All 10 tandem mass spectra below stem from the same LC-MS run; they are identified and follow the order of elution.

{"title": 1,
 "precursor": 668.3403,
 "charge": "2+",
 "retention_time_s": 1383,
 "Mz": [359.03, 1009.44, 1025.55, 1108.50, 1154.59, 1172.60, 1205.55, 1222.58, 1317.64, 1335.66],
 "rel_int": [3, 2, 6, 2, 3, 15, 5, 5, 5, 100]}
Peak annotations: 1222.58: y10 | 1025.55: b9 | 1154.59: b10 +E | 1009.44: y8-NH3 | 1108.50: y9-NH3 | 1205.55: y10-NH3 | 1335.66: precursor
Putative peptide: IPVSSNRRDEY (90%)
Intensity explained: 84%
Backbone bonds with an ion: 3 of 10
Residues whose order the peaks leave open: P2-D9

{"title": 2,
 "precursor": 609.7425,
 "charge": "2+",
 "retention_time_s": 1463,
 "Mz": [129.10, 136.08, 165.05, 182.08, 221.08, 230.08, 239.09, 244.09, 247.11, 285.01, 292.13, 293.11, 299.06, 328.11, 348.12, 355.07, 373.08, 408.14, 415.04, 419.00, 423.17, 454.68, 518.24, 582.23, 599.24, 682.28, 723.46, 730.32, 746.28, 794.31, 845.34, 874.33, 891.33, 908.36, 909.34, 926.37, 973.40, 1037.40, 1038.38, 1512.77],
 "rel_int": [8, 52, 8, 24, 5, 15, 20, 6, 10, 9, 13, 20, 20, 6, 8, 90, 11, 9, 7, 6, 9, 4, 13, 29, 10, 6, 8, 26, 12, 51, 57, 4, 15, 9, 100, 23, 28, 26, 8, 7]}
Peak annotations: 182.08: y1 +Y | 582.23: b4 | 794.31: b6 +PD | 909.34: b7 +D | 1037.40: b8 +Q | 292.13: y2-H2O | 293.11: y2-NH3 | 408.14: y3-NH3 | 1038.38: y8-NH3 | 247.11: b2-CH4SO | 518.24: b4-CH4SO | 730.32: b6-CH4SO | 845.34: b7-CH4SO | 891.33: b7-H2O | 973.40: b8-CH4SO | 244.09: internal DQ | 328.11: internal DPD | 136.08: Imm-Y
Putative peptide: YM[Oxidation]RDPDDQY (99%)
Intensity explained: 62%
Backbone bonds with an ion: 4 of 8
Residues whose order the peaks leave open: Y1-D4, P5-D6

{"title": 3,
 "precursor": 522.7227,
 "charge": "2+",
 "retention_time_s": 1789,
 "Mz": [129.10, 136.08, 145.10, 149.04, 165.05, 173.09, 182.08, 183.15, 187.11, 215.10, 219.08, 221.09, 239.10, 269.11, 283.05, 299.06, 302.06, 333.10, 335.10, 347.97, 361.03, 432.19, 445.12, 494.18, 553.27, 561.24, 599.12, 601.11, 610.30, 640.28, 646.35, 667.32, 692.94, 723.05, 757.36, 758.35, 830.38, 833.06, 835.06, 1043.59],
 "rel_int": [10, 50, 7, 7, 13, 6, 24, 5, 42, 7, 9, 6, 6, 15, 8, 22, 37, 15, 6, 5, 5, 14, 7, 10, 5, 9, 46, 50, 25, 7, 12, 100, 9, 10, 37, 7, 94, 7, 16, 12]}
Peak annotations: 182.08: y1 +Y | 269.11: y2 +S | 219.08: b2 +M[Oxidation]A | 432.19: b4 +NV | 561.24: b5 +E | 136.08: Imm-Y
Putative peptide: M[Oxidation]ANVENTSY (99%)
Intensity explained: 15%
Backbone bonds with an ion: 5 of 8
Residues whose order the peaks leave open: M1-A2, N3-V4, N6-T7
Apparently also in the isolation window: DVYGGTNRY, charge 2, m/z 522.75; its peaks: 215.10: b2 | 553.27: y4 | 610.30: y5 | 667.32: y6 | 830.38: y7

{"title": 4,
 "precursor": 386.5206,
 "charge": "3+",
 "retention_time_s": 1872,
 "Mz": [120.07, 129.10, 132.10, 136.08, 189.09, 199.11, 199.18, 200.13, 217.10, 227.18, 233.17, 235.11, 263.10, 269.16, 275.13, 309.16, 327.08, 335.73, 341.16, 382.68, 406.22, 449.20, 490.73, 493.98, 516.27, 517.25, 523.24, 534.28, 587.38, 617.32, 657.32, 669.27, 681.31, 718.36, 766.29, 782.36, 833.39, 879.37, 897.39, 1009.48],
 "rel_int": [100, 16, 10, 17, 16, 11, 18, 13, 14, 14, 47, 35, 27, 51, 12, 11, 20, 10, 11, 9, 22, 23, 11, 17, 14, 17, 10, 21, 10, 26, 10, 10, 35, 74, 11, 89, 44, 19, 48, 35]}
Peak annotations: 132.10: y1 +L | 269.16: y2 +H | 406.22: y3 +H | 534.28: y4 +Q | 681.31: y5 +M[Oxidation] | 341.16: y5++ | 782.36: y6 +T | 897.39: y7 +D | 449.20: y7++ | 516.27: y4-H2O | 517.25: y4-NH3 | 617.32: y5-CH4SO | 309.16: y5-CH4SO++ | 718.36: y6-CH4SO | 382.68: y6-H2O++ | 833.39: y7-CH4SO | 879.37: y7-H2O | 233.17: a2
Putative peptide: LFDTM[Oxidation]QHHL (99%)
Intensity explained: 57%
Backbone bonds with an ion: 7 of 8
Residues whose order the peaks leave open: L1-F2

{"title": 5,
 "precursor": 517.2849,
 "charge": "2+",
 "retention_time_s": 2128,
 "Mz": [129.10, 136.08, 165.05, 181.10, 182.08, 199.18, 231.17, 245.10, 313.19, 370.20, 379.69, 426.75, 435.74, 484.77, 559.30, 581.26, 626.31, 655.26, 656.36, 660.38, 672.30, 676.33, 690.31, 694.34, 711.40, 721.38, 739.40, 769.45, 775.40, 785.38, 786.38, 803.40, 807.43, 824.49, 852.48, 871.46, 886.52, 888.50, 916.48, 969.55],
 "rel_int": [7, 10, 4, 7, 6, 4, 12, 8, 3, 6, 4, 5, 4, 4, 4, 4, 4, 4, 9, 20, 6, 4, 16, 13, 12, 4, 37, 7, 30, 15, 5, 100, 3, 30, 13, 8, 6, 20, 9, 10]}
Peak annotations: 231.17: y2 +IV | 886.52: y8 | 245.10: b2 +M[Oxidation]P | 690.31: b6 | 803.40: b7 +L | 916.48: b8 +I | 181.10: b2-CH4SO | 626.31: b6-CH4SO | 672.30: b6-H2O | 739.40: b7-CH4SO | 785.38: b7-H2O | 852.48: b8-CH4SO | 775.40: a7 | 313.19: internal PSK | 656.36: internal PSKTEL
Putative peptide: M[Oxidation]PSKTELIV (99%)
Intensity explained: 58%
Backbone bonds with an ion: 5 of 8
Residues whose order the peaks leave open: S3-E6

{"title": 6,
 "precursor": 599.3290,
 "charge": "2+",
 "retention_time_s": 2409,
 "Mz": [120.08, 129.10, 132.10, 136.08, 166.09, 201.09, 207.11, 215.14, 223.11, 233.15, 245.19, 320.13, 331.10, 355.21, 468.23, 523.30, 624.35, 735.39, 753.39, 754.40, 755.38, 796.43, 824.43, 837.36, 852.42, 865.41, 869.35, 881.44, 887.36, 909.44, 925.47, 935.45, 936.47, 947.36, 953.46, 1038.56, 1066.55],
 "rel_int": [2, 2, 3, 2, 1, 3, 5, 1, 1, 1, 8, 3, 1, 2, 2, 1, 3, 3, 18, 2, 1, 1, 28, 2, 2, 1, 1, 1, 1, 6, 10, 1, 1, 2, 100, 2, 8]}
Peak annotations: 132.10: y1 +L | 245.19: y2 +L | 355.21: b3 +TPR | 523.30: b5 +PA | 624.35: b6 +T | 753.39: b7 +E | 824.43: b8 +A | 953.46: b9 +E | 1066.55: b10 +L | 935.45: b9-H2O | 468.23: b9-H2O++ | 796.43: a8 | 925.47: a9 | 1038.56: a10 | 201.09: internal EA
Putative peptide: TPRPATEAELL (99%)
Intensity explained: 81%
Backbone bonds with an ion: 7 of 10
Residues whose order the peaks leave open: T1-R3, P4-A5

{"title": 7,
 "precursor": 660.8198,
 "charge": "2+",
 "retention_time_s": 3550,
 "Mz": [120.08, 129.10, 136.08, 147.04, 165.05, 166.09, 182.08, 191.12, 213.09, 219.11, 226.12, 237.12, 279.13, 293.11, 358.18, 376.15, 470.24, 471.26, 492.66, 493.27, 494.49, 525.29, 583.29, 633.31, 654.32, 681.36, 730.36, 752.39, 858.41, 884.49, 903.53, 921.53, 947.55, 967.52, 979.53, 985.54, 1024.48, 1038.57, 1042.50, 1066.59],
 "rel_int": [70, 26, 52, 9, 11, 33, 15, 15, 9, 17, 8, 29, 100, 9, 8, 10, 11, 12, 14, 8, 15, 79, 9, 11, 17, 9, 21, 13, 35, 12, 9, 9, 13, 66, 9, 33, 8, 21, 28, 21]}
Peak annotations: 182.08: y1 +Y | 279.13: y2 +P | 583.29: b5 | 730.36: b6 +F | 858.41: b7 +Q | 1042.50: b9 +PS | 470.24: internal QPPF | 654.32: internal PPFQPS | 120.08: Imm-F | 136.08: Imm-Y
Putative peptide: YPQPPFQPSPY (99%)
Intensity explained: 39%
Backbone bonds with an ion: 5 of 10
Residues whose order the peaks leave open: Y1-P5, P8-S9

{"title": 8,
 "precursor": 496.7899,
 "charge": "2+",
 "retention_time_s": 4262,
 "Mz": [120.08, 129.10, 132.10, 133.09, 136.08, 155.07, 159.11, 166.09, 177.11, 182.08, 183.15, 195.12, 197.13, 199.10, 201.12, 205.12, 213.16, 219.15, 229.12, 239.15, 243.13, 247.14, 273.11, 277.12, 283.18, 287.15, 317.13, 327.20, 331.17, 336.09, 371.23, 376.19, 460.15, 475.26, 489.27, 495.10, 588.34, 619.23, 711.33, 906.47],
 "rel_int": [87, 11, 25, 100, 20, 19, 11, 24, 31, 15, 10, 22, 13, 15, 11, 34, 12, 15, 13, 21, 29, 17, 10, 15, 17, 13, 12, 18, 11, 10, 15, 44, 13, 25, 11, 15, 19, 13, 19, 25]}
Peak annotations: 205.12: y2 +SV | 247.14: b2 +VF | 376.19: b3 +E | 475.26: b4 +V | 588.34: b5 +I | 219.15: a2
Putative peptide: VFEVIVTSV (99%)
Intensity explained: 18%
Backbone bonds with an ion: 5 of 8
Residues whose order the peaks leave open: V1-F2, V6-T7, S8-V9

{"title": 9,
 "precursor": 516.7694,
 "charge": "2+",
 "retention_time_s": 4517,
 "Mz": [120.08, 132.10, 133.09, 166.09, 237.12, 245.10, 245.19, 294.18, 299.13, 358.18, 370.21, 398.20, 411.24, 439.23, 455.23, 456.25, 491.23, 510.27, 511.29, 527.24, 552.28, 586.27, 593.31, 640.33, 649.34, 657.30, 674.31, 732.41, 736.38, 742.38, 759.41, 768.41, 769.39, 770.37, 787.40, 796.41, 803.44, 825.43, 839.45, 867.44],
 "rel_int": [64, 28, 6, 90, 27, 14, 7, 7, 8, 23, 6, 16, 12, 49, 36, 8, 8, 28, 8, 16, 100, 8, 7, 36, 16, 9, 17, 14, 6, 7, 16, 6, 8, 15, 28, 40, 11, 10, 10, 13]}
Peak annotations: 166.09: y1 +F | 237.12: y2 +A | 245.10: b2 +M[Oxidation]P | 358.18: b3 +L | 455.23: b4 +P | 552.28: b5 +P | 649.34: b6 +P | 796.41: b7 +F | 867.44: b8 +A | 294.18: b3-CH4SO | 732.41: b7-CH4SO | 803.44: b8-CH4SO | 768.41: a7 | 839.45: a8 | 439.23: internal PPPF | 510.27: internal PPPFA
Putative peptide: M[Oxidation]PLPPPFAF (95%)
Intensity explained: 58%
Backbone bonds with an ion: 7 of 8
Residues whose order the peaks leave open: M1-P2

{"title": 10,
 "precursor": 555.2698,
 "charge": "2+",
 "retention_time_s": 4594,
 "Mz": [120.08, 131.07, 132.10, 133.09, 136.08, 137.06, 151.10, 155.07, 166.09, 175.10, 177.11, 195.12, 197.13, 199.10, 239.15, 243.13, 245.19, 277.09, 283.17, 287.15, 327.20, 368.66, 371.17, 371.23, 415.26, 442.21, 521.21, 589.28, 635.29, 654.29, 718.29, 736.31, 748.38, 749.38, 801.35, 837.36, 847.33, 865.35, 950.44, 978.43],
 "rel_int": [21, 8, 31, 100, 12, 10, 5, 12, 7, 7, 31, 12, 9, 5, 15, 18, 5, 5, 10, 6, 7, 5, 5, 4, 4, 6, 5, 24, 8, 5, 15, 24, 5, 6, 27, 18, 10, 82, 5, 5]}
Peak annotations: 132.10: y1 +L | 245.19: y2 +L | 589.28: b5 | 736.31: b6 +M[Oxidation] | 865.35: b7 +E | 978.43: b8 +L | 801.35: b7-CH4SO | 837.36: a7 | 950.44: a8 | 371.17: internal PSW | 442.21: internal PSWA | 718.29: internal PSWAM[Oxidation]E
Putative peptide: FPSWAM[Oxidation]ELL (95%)
Intensity explained: 41%
Backbone bonds with an ion: 4 of 8
Residues whose order the peaks leave open: F1-A5

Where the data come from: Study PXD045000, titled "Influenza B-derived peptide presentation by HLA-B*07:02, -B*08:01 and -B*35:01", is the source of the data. Species of origin: Homo sapiens. Experimental condition: strain: C1R.B*35:01; material: B-lymphoblastoid cells; genotype: transfected with HLA-B*35:01; treatment: uninfected; extract: HLA class I peptides immunopurified with W6/32 antibody; fraction: pool 8. A protease was not used on the sample before the peptides were measured. Instrument used: Q Exactive.